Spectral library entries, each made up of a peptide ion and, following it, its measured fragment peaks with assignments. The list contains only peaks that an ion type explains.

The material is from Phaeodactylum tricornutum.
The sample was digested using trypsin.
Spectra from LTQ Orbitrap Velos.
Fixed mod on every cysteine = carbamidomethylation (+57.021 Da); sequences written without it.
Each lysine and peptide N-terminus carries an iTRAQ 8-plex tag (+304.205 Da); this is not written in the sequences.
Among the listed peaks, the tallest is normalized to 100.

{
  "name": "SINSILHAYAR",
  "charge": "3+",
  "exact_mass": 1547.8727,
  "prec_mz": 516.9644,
  "Mz": [110.071, 175.119, 209.103, 251.150, 305.210, 309.161, 322.187, 365.703, 392.242, 409.219, 480.257, 487.316, 505.326, 511.292, 535.318, 600.287, 617.315, 619.371, 678.405, 688.389, 706.400, 730.398, 791.493, 801.474, 819.484, 843.483, 930.519, 932.568, 1044.562],
  "height": [58, 25, 9, 9, 10, 55, 6, 14, 36, 23, 75, 6, 29, 7, 7, 8, 100, 42, 8, 29, 73, 73, 9, 10, 28, 11, 12, 20, 10],
  "ann": ["imm H", "y1", "int(HA)", "int(LH)", "tag ion", "y5++", "int(LHA)", "y6++", "b1", "y3", "y4", "b2-H2O", "b2", "prec-NH3+++", "b7++", "y5-NH3", "y5", "b3", "a4", "b4-H2O", "b4", "y6", "a5", "b5-H2O", "b5", "y7", "y8", "b6", "y9"]
}
Certainty: 99%

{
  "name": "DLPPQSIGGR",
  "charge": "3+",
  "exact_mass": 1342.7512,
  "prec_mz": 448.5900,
  "Mz": [175.119, 289.161, 323.172, 357.699, 397.219, 397.712, 402.246, 406.224, 420.237, 489.278, 505.326, 533.321, 600.311, 617.338, 630.374, 696.376, 714.389, 811.438],
  "height": [18, 8, 4, 9, 8, 6, 6, 70, 34, 25, 6, 100, 4, 12, 6, 8, 72, 5],
  "ann": ["y1", "y3", "int(PPQ)", "y7++", "y8-H2O++", "y8-NH3++", "y4", "y8++", "b1", "y5", "a2", "b2", "y6-NH3", "y6", "b3", "y7-H2O", "y7", "y8"]
}
Certainty: 99%

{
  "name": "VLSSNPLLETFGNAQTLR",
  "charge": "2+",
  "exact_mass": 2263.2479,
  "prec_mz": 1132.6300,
  "Mz": [175.119, 183.149, 211.144, 288.203, 376.283, 404.278, 517.360, 588.349, 604.395, 673.415, 685.364, 691.423, 759.410, 787.464, 805.468, 1007.528, 1136.567, 1249.641, 1459.788, 1573.831, 1660.875, 1661.890, 1747.891, 1860.994, 1960.033],
  "height": [27, 10, 11, 7, 21, 100, 26, 7, 9, 6, 7, 7, 11, 6, 22, 21, 17, 14, 41, 6, 7, 8, 13, 13, 13],
  "ann": ["y1", "int(PL-CO)", "int(PL)", "y2", "a1", "b1", "b2", "y5", "b3", "b4-H2O", "y6-NH3", "b4", "y7", "b5-H2O", "b5", "y9", "y10", "y11", "y13", "y14", "y15", "y15 iso1", "y16", "y17", "b16-NH3"]
}
Certainty: 99%